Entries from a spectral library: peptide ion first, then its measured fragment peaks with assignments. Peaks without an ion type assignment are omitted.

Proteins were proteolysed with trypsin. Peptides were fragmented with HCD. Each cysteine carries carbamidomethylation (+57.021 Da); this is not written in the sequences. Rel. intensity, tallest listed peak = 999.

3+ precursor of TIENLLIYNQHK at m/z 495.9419
187.145	999 [a2]
197.130	37 [b2-H2O]
199.180	93 [internal LL-CO]
200.140	94 [internal NL-CO]
215.139	201 [b2]
226.083	114 [internal EN-H2O]
227.175	42 [internal LL]
228.135	79 [internal NL]
243.135	68 [internal IE]
244.093	243 [internal EN]
266.163	32 [y2-H2O]
284.172	131 [y2]
339.166	110 [internal IEN-H2O]
341.220	35 [internal NLL]
357.177	199 [internal IEN]
401.711	35 [y6^2]
412.231	28 [y3]
458.226	30 [b4]
470.262	48 [internal IENL]
526.278	92 [y4]
571.310	56 [b5]
672.306	28 [y5-NH3]
689.339	353 [y5]
785.396	34 [y6-NH3]
802.423	365 [y6]
915.507	159 [y7]
Probability: 0.99

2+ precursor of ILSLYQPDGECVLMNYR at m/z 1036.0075
173.129	41 [internal LS-CO]
175.120	79 [y1]
199.182	72 [a2]
201.124	56 [internal LS]
227.177	131 [b2]
249.161	29 [internal LY-CO]
277.156	45 [internal LY]
292.130	114 [internal YQ]
296.198	185 [b3-H2O]
314.208	145 [b3]
364.189	68 [internal SLY]
405.215	49 [internal LYQ]
409.283	68 [b4-H2O]
452.228	41 [y3]
477.275	59 [internal LSLY]
492.247	41 [internal SLYQ]
562.363	23 [a5]
572.353	26 [b5-H2O]
583.274	61 [y4]
590.360	23 [b5]
677.300	47 [y11^2]
696.360	58 [y5]
718.422	22 [b6]
732.329	88 [y12-H2O^2]
955.460	58 [y7]
1141.518	206 [y9]
1256.557	58 [y10]
1335.594	29 [y11-H2O]
1336.578	39 [y11-NH3]
1353.597	999 [y11]
1463.634	34 [y12-H2O]
1464.613	105 [y12-NH3]
1481.657	136 [y12]
1644.734	153 [y13]
1844.824	37 [y15]
Probability: 0.99

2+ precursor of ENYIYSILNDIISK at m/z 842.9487
201.124	38 [internal SI]
216.099	55 [a2]
226.083	387 [b2-H2O]
228.134	32 [internal LN]
234.145	236 [y2]
244.093	999 [b2]
249.160	172 [internal YI-CO]
250.119	51 [internal NY-CO]
277.155	89 [internal YI]
278.114	53 [internal NY]
343.162	210 [internal LND]
346.177	94 [internal IYS-H2O]
347.230	172 [y3]
364.187	39 [internal IYS]
379.161	60 [a3]
389.146	467 [b3-H2O]
391.198	50 [internal NYI]
407.157	843 [b3]
428.251	44 [internal SILN]
456.246	181 [internal ILND]
460.313	126 [y4]
477.270	40 [internal IYSI]
492.247	52 [a4]
502.231	132 [b4-H2O]
520.240	93 [b4]
575.344	99 [y5]
689.390	224 [y6]
802.469	380 [y7]
915.551	178 [y8]
1002.584	585 [y9]
1147.641	59 [y10-H2O]
1148.620	53 [y10-NH3]
1165.648	966 [y10]
1278.732	213 [y11]
1441.804	60 [y12]
Probability: 0.99

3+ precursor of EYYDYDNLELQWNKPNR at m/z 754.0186
159.092	38 [imm(W)]
175.119	142 [y1]
200.140	50 [internal NL-CO]
228.135	55 [internal NL]
230.077	131 [internal DN]
243.136	45 [internal LE]
251.103	244 [internal YD-CO]
265.119	999 [a2]
275.104	110 [b2-H2O]
279.098	425 [internal YD]
289.161	34 [y2]
293.113	218 [b2]
343.160	69 [internal DNL]
386.215	601 [y3]
393.142	71 [internal YDN]
394.128	66 [internal DYD]
438.168	75 [b3-H2O]
442.162	36 [internal YYD]
463.240	36 [y7-NH3^2]
472.205	48 [internal DNLE]
508.172	65 [internal DYDN]
514.312	145 [y4]
528.291	98 [y8^2]
553.191	87 [b4-H2O]
583.812	39 [y9-H2O^2]
592.812	107 [y9^2]
628.353	218 [y5]
649.358	78 [y10^2]
706.381	177 [y11^2]
763.891	263 [y12^2]
814.435	366 [y6]
836.909	62 [y13-NH3^2]
845.423	269 [y13^2]
894.431	87 [y14-NH3^2]
902.937	288 [y14^2]
925.470	60 [y7-NH3]
942.494	331 [y7]
984.467	222 [y15^2]
1055.577	333 [y8]
1167.602	54 [y9-NH3]
1184.622	316 [y9]
1297.698	74 [y10]
1526.772	55 [y12]
Probability: 0.99